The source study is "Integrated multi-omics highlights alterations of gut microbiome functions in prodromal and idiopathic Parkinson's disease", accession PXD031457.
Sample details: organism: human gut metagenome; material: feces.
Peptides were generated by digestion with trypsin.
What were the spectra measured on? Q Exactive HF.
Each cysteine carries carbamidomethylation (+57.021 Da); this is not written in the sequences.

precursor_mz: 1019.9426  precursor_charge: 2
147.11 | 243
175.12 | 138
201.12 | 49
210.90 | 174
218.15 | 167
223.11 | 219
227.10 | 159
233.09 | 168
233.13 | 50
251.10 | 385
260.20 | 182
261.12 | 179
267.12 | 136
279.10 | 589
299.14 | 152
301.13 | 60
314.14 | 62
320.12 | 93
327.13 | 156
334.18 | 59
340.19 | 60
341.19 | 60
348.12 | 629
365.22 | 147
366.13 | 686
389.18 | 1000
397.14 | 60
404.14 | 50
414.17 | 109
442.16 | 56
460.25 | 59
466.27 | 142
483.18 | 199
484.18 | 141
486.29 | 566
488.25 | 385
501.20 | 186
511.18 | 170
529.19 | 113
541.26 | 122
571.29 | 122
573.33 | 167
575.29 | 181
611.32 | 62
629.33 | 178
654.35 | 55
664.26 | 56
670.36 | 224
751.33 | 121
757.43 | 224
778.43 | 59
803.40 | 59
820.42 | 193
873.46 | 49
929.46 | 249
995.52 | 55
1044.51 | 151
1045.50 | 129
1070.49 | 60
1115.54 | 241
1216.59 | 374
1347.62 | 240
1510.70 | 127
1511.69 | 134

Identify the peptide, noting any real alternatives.
YDSYYMTADGDKYTFAK (confident)

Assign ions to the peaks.
ion	m/z
y1	147.11
y2-NH3	201.12
y2	218.15
a2	251.10
b2	279.10
int YY-CO	299.14
int YY	327.13
b3-H2O	348.12
y3	365.22
b3	366.13
int SYY	414.17
y4	466.27
a4	501.20
b4-H2O	511.18
b4	529.19
y5-H2O	611.32
y5	629.33
y6	757.43
y8	929.46
y9	1044.51
y10	1115.54
y11	1216.59
y12	1347.62
y13	1510.70
y13 isotope	1511.69

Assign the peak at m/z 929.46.
That's y8 at m/z 929.46, in other words the last 8 residues (GDKYTFAK), charge 1+.